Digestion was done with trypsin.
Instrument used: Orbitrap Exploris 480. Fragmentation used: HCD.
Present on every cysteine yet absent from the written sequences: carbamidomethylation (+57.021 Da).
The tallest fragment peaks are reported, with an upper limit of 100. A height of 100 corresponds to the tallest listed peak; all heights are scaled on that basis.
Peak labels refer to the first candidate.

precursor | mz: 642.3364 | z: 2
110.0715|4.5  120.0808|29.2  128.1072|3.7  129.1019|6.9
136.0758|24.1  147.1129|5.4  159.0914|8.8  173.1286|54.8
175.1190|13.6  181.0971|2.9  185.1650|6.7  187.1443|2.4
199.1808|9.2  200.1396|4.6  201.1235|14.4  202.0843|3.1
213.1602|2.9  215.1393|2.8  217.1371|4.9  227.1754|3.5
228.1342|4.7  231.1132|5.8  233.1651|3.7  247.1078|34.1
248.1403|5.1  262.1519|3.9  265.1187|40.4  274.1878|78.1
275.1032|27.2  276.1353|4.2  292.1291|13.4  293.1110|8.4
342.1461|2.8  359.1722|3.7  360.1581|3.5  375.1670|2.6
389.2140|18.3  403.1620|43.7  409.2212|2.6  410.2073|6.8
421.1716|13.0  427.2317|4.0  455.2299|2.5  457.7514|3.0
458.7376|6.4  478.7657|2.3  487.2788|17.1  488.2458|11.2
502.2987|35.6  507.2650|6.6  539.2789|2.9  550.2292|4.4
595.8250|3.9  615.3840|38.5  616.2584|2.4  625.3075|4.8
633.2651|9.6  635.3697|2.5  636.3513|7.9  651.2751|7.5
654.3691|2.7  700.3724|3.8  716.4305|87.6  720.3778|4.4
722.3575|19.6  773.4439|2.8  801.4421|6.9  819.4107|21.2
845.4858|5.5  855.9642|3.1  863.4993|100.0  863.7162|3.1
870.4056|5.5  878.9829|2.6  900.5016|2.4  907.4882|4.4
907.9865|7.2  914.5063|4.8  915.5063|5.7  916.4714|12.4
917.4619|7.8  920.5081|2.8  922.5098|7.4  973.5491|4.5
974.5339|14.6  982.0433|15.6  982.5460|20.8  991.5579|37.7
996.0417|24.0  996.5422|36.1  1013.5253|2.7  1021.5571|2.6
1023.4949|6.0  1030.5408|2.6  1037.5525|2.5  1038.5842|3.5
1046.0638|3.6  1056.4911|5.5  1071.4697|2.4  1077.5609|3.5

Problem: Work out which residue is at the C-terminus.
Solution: R = arginine.

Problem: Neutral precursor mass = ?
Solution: 1282.658 Da; that is (m/z − 1.00728) times 2.

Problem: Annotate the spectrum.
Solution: y1 +R (175.1190) | y2 +V (274.1878) | y3 +D (389.2140) | y4 +L (502.2987) | y5 +I (615.3840) | y6 +T (716.4305) | y7 +F (863.4993) | y8 +Q (991.5579) | b2 +EY (293.1110) | b3 +Q (421.1716) | y7-H2O (845.4858) | y8-H2O (973.5491) | y8-NH3 (974.5339) | y8-H2O++ (487.2788) | b2-H2O (275.1032) | b3-H2O (403.1620) | b4-H2O (550.2292) | b5-H2O (651.2751) | a2 (265.1187) | int TI-CO (187.1443) | int IL-CO (199.1808) | int TI (215.1393) | int IL (227.1754) | int QF-CO (248.1403) | int QF (276.1353) | int YQ (292.1291) | Imm-F (120.0808) | Imm-Y (136.0758)

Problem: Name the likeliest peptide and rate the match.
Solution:
1) EYQFTILDVR (99%)

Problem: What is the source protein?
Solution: Holocytochrome c-type synthase (Hccs, P53702), residues 241 to 250.

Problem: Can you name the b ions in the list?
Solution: b2 and b3.